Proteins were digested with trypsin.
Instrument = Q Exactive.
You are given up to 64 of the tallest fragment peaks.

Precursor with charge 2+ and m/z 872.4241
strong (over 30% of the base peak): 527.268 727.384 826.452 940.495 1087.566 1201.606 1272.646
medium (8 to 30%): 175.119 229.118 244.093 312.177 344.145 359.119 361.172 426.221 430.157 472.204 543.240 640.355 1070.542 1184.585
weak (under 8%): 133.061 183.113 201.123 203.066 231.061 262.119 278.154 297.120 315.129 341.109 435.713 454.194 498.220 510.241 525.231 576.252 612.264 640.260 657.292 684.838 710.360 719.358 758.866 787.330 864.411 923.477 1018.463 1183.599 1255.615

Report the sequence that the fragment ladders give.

The precursor has m/z 872.4241 and charge 2+, which gives a neutral mass of 1742.834 Da.

With water plus a proton (19.018) as the starting point, the y ladder from the C-terminus reads:
y1 175.119: +156.101 = R
y2 312.177: +137.058 = H
y3 426.221: +114.044 = N
y4 527.268: +101.047 = T
y5 640.355: +113.087 = L/I
y6 727.384: +87.029 = S
y7 826.452: +99.068 = V
y8 940.495: +114.043 = N
y9 1087.566: +147.071 = F
y10 1201.606: +114.040 = N
y11 1272.646: +71.040 = A
Step from the final y ion to the whole peptide (MH+): 471.19 = an open gap

b series, N-terminal residue first, counted from a proton (1.007):
b2 229.118: +228.111 = possibly D + L/I, or E + V, or M + P (order not shown)
b3 344.145: +115.027 = D
b4 472.204: +128.059 = Q
b5 543.240: +71.036 = A

Reading, N- to C-terminus: <228.111>DQANFNVSLTNHR (unresolved stretches are given as masses). I and L are not distinguished.

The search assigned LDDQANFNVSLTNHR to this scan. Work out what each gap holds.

LD weighs 228.111, for the gap of 228.111.
The whole peptide comes to 1742.834 Da, against 1742.834 measured.

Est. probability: 0.99
Fragment ions: {"175.119": "y1", "201.123": "a2", "203.066": "internal DD-CO", "229.118": "b2", "231.061": "internal DD", "244.093": "internal DQ", "262.119": "internal NF", "312.177": "y2", "315.129": "internal DQA", "344.145": "b3", "359.119": "internal DDQ", "426.221": "y3", "430.157": "internal DDQA", "454.194": "b4-H2O", "472.204": "b4", "510.241": "y4-NH3", "525.231": "b5-H2O", "527.268": "y4", "543.240": "b5", "640.260": "b6-NH3", "640.355": "y5", "710.360": "y6-NH3", "727.384": "y6", "787.330": "b7-NH3", "826.452": "y7", "923.477": "y8-NH3", "940.495": "y8", "1070.542": "y9-NH3", "1087.566": "y9", "1183.599": "y10-H2O", "1184.585": "y10-NH3", "1201.606": "y10", "1255.615": "y11-NH3", "1272.646": "y11"}